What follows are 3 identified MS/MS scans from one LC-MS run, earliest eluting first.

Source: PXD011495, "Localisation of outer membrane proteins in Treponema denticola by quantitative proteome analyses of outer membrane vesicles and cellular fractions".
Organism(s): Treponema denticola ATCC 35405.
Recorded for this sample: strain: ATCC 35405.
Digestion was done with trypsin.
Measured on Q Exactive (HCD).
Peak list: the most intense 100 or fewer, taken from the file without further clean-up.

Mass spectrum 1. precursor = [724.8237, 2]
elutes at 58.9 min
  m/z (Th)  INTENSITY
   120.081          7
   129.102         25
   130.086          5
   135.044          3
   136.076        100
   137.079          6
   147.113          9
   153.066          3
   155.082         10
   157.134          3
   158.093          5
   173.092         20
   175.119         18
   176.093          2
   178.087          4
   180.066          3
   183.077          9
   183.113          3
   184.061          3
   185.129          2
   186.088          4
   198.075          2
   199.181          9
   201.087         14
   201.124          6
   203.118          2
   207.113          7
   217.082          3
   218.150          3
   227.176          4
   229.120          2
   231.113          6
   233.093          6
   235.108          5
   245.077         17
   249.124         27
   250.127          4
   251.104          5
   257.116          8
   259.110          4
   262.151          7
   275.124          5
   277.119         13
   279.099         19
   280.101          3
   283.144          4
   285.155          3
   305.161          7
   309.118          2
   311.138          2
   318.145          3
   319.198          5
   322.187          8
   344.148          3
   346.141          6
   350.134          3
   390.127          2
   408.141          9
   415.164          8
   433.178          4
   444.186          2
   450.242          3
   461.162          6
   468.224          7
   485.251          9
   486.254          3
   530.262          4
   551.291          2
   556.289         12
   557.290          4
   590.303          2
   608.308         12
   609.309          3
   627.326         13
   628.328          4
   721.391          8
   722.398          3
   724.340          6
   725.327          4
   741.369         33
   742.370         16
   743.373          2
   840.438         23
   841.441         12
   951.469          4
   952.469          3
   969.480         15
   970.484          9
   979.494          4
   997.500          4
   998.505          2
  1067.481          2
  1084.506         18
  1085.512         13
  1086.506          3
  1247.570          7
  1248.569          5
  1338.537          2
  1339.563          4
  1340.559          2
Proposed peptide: EAYDEVNAAYFR picked at isotope +1
ID confidence: fairly high, 90%
Runners-up: none in contention
PTMs: none | Molecular formula: C65H90N16O22 | Intensity explained: 65% | Bonds covered: 10 of 11
Ions assigned: 120.081 = immonium F | 136.076 = immonium Y | 137.079 = immonium Y M+1 | 158.093 = y(1)-NH3 | 173.092 = a(2) | 175.119 = y(1) | 183.077 = b(2)-H2O | 186.088 = int NA | 201.087 = b(2) | 201.124 = int EV-CO | 207.113 = int AY-CO | 217.082 = int DE-CO | 229.120 = int EV | 235.108 = int AY | 245.077 = int DE | 251.104 = int YD-CO | 279.099 = int YD | 280.101 = int YD M+1 | 283.144 = int YF-CO | 285.155 = int VNA | 305.161 = y(2)-NH3 | 311.138 = int YF | 322.187 = y(2) | 344.148 = int DEV | 346.141 = b(3)-H2O | 350.134 = int AYD | 390.127 = int YDE-H2O | 408.141 = int YDE | 468.224 = y(3)-NH3 | 485.251 = y(3) | 486.254 = y(3) M+1 | 556.289 = y(4) | 557.290 = y(4) M+1 | 627.326 = y(5) | 628.328 = y(5) M+1 | 741.369 = y(6) | 742.370 = y(6) M+1 | 743.373 = y(6) M+2 | 840.438 = y(7) | 841.441 = y(7) M+1 | 951.469 = y(8)-H2O | 952.469 = y(8)-H2O M+1 | 969.480 = y(8) | 970.484 = y(8) M+1 | 1067.481 = y(9)-NH3 | 1084.506 = y(9) | 1085.512 = y(9) M+1 | 1086.506 = y(9) M+2 | 1247.570 = y(10) | 1248.569 = y(10) M+1

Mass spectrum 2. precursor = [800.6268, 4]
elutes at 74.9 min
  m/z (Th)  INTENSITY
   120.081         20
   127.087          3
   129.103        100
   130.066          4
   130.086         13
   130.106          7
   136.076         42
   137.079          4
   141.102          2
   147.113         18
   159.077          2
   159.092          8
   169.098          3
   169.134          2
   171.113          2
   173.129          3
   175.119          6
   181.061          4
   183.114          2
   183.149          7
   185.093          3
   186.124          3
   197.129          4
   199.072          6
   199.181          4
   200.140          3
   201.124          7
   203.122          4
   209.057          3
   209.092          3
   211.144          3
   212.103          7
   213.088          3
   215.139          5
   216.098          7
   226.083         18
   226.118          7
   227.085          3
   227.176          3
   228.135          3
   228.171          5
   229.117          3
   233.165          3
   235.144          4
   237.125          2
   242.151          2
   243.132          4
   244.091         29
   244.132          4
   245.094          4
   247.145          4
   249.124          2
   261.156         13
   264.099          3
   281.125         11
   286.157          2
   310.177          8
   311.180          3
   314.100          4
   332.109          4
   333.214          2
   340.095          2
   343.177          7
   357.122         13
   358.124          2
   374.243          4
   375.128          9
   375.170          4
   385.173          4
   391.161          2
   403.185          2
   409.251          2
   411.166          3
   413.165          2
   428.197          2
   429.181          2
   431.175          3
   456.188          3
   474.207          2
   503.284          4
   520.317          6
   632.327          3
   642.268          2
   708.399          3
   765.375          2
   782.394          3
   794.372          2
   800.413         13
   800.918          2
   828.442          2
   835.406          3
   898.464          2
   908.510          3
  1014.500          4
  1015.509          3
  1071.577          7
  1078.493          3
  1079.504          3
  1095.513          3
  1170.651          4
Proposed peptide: ENMVWGVKPNYYQSADHVADM[+15.9949]IEELNK picked at isotope +3
ID confidence: fairly high, 90%
Runners-up: none in contention
PTMs: oxidation on M21 | Molecular formula: C140H210N36O46S2 | Intensity explained: 55% | Bonds covered: 11 of 26
Ions assigned: 129.103 = y(1)-H2O | 130.086 = y(1)-NH3 | 130.106 = y(1)-H2O M+1 | 136.076 = immonium Y | 137.079 = immonium Y M+1 | 147.113 = y(1) | 159.092 = immonium W | 216.098 = a(2) | 226.083 = b(2)-H2O | 227.085 = b(2)-H2O M+1 | 244.091 = b(2) | 244.132 = y(2)-NH3 | 245.094 = b(2) M+1 | 261.156 = y(2) | 343.177 = int VWG | 357.122 = b(3)-H2O | 358.124 = b(3)-H2O M+1 | 374.243 = y(3) | 375.128 = b(3) | 375.170 = int PNY | 411.166 = int SADH | 456.188 = b(4)-H2O | 474.207 = b(4) | 503.284 = y(4) | 632.327 = y(5) | 642.268 = b(5)-H2O | 794.372 = y(14)^2 | 1078.493 = y(9) | 1079.504 = y(9) M+1 | 1095.513 = b(19)^2

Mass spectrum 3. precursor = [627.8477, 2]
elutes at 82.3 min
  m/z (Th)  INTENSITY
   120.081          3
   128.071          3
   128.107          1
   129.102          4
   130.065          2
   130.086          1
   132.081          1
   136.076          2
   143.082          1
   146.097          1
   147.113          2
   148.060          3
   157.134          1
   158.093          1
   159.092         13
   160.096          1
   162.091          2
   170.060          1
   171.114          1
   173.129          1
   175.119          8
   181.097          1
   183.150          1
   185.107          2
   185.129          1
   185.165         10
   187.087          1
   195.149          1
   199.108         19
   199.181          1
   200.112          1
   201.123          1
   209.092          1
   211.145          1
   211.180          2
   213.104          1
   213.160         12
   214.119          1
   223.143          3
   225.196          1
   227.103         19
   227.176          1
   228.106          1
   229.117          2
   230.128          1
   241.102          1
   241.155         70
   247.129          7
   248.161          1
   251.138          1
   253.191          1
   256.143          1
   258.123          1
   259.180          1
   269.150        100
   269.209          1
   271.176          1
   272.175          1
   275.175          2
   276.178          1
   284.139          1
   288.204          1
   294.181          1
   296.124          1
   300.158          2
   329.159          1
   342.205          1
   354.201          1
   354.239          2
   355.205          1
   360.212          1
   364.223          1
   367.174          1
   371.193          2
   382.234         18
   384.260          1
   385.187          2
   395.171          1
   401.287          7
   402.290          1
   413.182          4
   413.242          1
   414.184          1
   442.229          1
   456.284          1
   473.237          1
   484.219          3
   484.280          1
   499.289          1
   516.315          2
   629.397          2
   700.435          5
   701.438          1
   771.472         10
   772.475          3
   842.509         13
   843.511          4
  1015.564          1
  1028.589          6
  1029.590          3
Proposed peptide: [+26.0157]-EAWAAAIDLLR
ID confidence: fairly high, 90%
Runners-up: none in contention
PTMs: an acetaldehyde adduct on the N-terminus | Error: +3.2 ppm | Intensity explained: 33% | Bonds covered: 8 of 10
Ions assigned: 128.071 = a(1) | 158.093 = y(1)-NH3 | 159.092 = immonium W | 160.096 = immonium W M+1 | 175.119 = y(1) | 199.108 = a(2) | 200.112 = a(2) M+1 | 209.092 = b(2)-H2O | 214.119 = int AAA | 227.103 = b(2) | 228.106 = b(2) M+1 | 271.176 = y(2)-NH3 | 288.204 = y(2) | 300.158 = int AID | 329.159 = int AWA | 342.205 = y(6)-NH3^2 | 371.193 = int AAID | 384.260 = y(3)-NH3 | 385.187 = a(3) | 395.171 = b(3)-H2O | 401.287 = y(3) | 402.290 = y(3) M+1 | 413.182 = b(3) | 413.242 = y(8)-NH3^2 | 414.184 = b(3) M+1 | 484.219 = b(4) | 499.289 = y(4)-NH3 | 516.315 = y(4) | 700.435 = y(6) | 701.438 = y(6) M+1 | 771.472 = y(7) | 772.475 = y(7) M+1 | 842.509 = y(8) | 843.511 = y(8) M+1 | 1028.589 = y(9) | 1029.590 = y(9) M+1